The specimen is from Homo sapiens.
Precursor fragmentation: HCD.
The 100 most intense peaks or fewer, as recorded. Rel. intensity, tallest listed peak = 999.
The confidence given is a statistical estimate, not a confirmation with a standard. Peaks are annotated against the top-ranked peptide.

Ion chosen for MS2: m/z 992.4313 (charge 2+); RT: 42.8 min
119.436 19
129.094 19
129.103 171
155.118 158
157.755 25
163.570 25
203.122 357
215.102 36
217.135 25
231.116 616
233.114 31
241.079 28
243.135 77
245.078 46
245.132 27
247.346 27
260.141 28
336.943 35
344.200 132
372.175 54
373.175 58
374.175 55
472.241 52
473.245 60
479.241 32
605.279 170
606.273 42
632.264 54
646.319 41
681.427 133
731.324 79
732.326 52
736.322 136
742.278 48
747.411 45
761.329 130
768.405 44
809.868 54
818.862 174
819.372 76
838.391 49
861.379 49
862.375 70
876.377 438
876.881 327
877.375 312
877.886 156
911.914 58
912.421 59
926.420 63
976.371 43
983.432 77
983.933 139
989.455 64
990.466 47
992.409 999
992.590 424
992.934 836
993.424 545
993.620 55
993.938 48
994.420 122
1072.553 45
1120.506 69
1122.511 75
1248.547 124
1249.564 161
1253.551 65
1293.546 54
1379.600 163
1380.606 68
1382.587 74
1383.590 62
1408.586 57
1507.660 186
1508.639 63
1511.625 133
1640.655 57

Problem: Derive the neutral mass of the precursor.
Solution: The neutral mass is 1982.848 Da, from (m/z − 1.00728) × 2.

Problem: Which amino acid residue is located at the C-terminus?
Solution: It is aspartate (D).

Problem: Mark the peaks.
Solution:
m/z 233.114: y(2) +VD
m/z 605.279: y(5) +KED
m/z 736.322: y(6) +M
m/z 1122.511: y(9) +KEE
m/z 1253.551: y(10) +M
m/z 1382.587: y(11) +E
m/z 1511.625: y(12) +E
m/z 1640.655: y(13) +E
m/z 231.116: b(2) +VM
m/z 344.200: b(3) +I
m/z 473.245: b(4) +E
m/z 731.324: b(6) +EE
m/z 862.375: b(7) +M
m/z 1248.547: b(10) +KEE
m/z 1379.600: b(11) +M
m/z 1507.660: b(12) +K
m/z 818.862: b(13) 2+ +E
m/z 876.377: b(14) 2+ +D
m/z 215.102: y(2)-H2O
m/z 809.868: b(13)-H2O 2+
m/z 203.122: a(2)
m/z 983.432: prec-H2O 2+
m/z 983.933: prec-NH3 2+
m/z 217.135: internal MI-CO
m/z 243.135: internal IE
m/z 245.078: internal ED
m/z 245.132: internal MI
m/z 260.141: internal MK
m/z 372.175: internal IEE
m/z 373.175: internal KED
m/z 374.175: internal MIE
m/z 472.241: internal KEDV
m/z 732.326: b(6) isotope
m/z 876.881: b(14) 2+ isotope
m/z 877.375: b(14) 2+ 2nd isotope
m/z 1380.606: b(11) isotope
m/z 1383.590: y(11) isotope

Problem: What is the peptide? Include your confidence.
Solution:
#1 VMIEEEMKEEMKEDVD, secure

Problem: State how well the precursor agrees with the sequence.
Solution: Using the theoretical m/z of 992.4334, one obtains an error of -2.1 ppm.

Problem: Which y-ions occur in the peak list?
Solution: y2, y5, y6, y9, y10, y11, y12 and y13.